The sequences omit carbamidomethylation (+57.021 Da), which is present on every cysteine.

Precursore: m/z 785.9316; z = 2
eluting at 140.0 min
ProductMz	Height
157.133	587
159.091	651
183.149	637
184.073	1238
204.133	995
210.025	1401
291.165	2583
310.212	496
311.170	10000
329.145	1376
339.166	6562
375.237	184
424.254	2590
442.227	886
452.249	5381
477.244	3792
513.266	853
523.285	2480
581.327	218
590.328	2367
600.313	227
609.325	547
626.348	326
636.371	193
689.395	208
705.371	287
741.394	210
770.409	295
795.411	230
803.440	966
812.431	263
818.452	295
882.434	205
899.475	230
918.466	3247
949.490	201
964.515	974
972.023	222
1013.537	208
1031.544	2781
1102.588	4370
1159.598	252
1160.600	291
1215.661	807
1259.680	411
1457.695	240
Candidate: QGGIIAIDNVLWSGK
Chance of being right: 99%
Lower-ranked matches: n/a
Calculated mass: 1569.8515 Da; Precursor mass error: -1.8 ppm; Backbone bonds with an ion: 10 of 14; Stretches of unproven order: Q1-I4, G14-K15
Annotation: 339.166 = b4-NH3, 452.249 = b5-NH3, 1102.588 = y10, 477.244 = y4, 918.466 = y8, 1031.544 = y9, 291.165 = y3, 523.285 = b6-NH3, 590.328 = y5, 329.145 = int. DNV, 204.133 = y2, 964.515 = b10-NH3, 803.440 = y7, 442.227 = int. IDNV, 1215.661 = y11, 159.091 = immonium W, 689.395 = y6, 1013.537 = y9-H2O, 636.371 = b7-NH3

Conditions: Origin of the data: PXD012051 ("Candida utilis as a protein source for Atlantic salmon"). Source species: Salmo salar. Sample conditions: material: blood plasma. Enzyme used for proteolysis: trypsin. Recorded on Q Exactive.